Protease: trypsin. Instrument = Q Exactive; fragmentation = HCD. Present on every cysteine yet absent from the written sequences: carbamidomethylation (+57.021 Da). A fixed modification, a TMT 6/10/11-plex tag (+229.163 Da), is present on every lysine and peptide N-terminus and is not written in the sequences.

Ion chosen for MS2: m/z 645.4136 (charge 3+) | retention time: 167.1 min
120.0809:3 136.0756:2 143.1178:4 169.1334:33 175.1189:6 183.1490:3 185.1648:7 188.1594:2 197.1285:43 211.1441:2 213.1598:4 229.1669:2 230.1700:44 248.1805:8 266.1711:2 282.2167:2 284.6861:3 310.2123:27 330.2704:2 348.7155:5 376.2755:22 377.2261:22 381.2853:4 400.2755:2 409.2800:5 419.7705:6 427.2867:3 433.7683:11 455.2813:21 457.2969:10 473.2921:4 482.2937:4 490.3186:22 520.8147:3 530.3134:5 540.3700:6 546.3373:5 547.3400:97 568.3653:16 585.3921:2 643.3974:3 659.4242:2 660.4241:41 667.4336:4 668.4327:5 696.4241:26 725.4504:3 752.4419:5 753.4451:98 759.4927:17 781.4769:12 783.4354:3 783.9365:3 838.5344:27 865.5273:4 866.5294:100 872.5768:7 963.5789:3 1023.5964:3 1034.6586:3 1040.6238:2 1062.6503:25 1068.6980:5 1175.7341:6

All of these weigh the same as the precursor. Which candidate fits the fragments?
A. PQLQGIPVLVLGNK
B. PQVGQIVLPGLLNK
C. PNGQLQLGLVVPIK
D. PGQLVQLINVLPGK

A, peptide PQLQGIPVLVLGNK. Count the b and y ions that match: 15 for A, 3 for B, 1 for C and 1 for D.

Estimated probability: 99%
Peak assignments:
* 376.2755 = y1
* 490.3186 = y2
* 547.3400 = y3
* 660.4241 = y4
* 759.4927 = y5
* 872.5768 = y6
* 1068.6980 = y8
* 455.2813 = b2
* 568.3653 = b3
* 696.4241 = b4
* 753.4451 = b5
* 866.5294 = b6
* 963.5789 = b7
* 1062.6503 = b8
* 1175.7341 = b9
* 473.2921 = y2-17
* 530.3134 = y3-17
* 643.3974 = y4-17
* 427.2867 = a2
* 540.3700 = a3
* 668.4327 = a4
* 725.4504 = a5
* 838.5344 = a6
* 1034.6586 = a8
* 169.1334 = internal PV-28
* 183.1490 = internal IP-28
* 185.1648 = internal VL-28
* 197.1285 = internal PV
* 211.1441 = internal IP
* 213.1598 = internal VL
* 310.2123 = internal IPV
* 409.2800 = internal PVLV
* 230.1700 = cleaved tag